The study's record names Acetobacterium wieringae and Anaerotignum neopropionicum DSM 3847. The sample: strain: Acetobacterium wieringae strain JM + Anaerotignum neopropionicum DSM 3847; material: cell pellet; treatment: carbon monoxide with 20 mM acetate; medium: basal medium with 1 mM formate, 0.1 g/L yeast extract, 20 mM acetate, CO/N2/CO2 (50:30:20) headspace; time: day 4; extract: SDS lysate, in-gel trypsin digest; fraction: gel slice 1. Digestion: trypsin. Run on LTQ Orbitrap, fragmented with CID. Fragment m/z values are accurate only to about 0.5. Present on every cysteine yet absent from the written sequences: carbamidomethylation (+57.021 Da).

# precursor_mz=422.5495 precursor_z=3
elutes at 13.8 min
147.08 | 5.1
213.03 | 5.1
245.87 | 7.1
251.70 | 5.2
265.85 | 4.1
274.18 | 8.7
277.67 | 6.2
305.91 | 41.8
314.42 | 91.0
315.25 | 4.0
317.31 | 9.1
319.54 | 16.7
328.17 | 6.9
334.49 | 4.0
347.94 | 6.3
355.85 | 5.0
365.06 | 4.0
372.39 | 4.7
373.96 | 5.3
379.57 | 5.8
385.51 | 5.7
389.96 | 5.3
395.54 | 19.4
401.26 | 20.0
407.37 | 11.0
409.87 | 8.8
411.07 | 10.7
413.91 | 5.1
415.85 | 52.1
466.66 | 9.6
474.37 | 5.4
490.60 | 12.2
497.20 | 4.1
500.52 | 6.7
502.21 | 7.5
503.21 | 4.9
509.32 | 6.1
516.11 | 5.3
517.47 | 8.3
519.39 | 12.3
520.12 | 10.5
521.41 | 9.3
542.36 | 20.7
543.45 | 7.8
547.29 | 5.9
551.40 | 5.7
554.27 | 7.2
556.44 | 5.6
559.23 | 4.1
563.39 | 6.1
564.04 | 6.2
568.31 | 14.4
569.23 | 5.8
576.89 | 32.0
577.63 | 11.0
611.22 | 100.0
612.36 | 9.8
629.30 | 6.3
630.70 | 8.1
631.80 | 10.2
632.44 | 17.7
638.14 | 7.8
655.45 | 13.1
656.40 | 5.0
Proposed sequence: LDRNGVGM(ox)LM(ox)K
How sure: very high
Calculated mass: 1264.6268 Da | Precursor mass error: -0.1 ppm | Share of listed intensity explained: 30% | Backbone bonds with an ion: 6 of 10 | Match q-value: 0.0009 | Protein's organism: Anaerotignum neopropionicum | Measured neutral mass: 1264.627 Da | Order not shown by the fragments: R3-G5, L9-K11
Fragment assignments: y5(2+) (305.91), y3 (407.37), y9(2+) (519.39), y4 (554.27), b5 (556.44), y10(2+) (576.89), y5 (611.22), y5 isotope (612.36), b6 (655.45), b6 isotope (656.40)